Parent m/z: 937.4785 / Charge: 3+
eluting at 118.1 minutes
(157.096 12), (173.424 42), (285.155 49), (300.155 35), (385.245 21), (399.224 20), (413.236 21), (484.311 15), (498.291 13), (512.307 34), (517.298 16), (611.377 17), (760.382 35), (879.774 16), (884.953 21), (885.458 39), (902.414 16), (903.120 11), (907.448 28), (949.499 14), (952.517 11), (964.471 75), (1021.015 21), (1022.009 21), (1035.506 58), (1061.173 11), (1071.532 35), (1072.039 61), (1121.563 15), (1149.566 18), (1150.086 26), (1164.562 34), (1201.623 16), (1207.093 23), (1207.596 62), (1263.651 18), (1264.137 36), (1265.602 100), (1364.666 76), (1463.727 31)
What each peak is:
mz,ion
1021.02,y19++
1071.53,y20++
1149.57,y22++
1207.09,y23++
1263.65,y24++
157.10,b2
285.16,b3
1072.04,y20++ 13C
1207.60,y23++ 13C
Interpretation: GVQIDGVTGSITFNETGDANKDIAFIK [possible, 60%]

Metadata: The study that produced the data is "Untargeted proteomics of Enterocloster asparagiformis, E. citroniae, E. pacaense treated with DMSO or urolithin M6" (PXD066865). Recorded for this sample: material: cell lysate; treatment: vehicle (DMSO); time: 4 h. The protease used was trypsin. Mass spectrometer: Orbitrap Fusion.